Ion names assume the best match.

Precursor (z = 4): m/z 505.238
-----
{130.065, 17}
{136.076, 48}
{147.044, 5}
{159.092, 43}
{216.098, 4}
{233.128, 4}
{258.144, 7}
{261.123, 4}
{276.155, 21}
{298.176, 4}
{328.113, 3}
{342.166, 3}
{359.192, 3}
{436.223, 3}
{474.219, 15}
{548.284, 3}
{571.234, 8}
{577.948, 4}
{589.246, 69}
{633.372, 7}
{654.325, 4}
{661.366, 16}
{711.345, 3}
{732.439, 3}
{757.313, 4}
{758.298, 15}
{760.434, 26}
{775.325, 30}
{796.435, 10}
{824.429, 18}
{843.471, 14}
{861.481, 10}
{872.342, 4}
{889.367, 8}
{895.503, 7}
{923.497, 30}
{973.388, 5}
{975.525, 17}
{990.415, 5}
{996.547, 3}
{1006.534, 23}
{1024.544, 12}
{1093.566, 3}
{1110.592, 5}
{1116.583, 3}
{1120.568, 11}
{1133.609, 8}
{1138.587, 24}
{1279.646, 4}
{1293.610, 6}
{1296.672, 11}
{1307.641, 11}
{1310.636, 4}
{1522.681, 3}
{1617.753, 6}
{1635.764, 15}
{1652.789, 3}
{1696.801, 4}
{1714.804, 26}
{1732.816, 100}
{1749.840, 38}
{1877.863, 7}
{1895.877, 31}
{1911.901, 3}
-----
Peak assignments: none
Peptide candidates: no reliable match

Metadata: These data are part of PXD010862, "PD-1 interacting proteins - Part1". The origin of the sample is Mus musculus. Short-term expanded CD4+ T cells were lysed in n-dodecyl-β-maltoside buffer. Affinity purification was on Strep-Tactin beads with D-biotin elution, then tryptic digestion. Analysis was on an Orbitrap Fusion Lumos using DDA HCD for the spectral library and SWATH-MS for quantification. Proteolysis was carried out with trypsin. Which instrument? Orbitrap Fusion Lumos. Peaks come from MaxQuant's processed lists, in which most multiply charged fragments are given as 1+.